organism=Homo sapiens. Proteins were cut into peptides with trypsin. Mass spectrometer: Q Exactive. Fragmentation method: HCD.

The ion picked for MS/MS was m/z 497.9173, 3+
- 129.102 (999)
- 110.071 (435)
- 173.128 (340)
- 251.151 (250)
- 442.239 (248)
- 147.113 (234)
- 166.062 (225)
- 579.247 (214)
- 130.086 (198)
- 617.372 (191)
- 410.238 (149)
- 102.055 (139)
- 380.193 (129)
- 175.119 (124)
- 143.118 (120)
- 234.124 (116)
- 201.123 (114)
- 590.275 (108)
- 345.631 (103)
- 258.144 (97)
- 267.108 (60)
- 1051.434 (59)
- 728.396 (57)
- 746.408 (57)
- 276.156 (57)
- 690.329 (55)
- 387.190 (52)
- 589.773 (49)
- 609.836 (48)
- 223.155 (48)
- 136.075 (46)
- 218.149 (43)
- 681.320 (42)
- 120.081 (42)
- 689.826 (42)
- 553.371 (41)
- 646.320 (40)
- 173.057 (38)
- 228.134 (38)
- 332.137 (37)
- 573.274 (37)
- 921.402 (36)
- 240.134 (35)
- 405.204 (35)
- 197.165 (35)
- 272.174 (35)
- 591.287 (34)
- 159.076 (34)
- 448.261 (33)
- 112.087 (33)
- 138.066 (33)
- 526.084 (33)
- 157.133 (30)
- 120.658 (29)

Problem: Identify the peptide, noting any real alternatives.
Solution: {"ISLKEENVC(+71.04)EEK": "90%"}

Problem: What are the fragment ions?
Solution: imm(E) (102.055); y1-H2O (129.102); y1-NH3 (130.086); y1 (147.113); a2 (173.128); b2 (201.123); y2-H2O (258.144); y2 (276.156); y3-H2O (387.190); y3 (405.204); y4 (579.247); y9²⁺ (589.773); y10²⁺ (646.320); y11-NH3²⁺ (681.320); y11²⁺ (689.826); y11²⁺ 13C (690.329); y7 (921.402)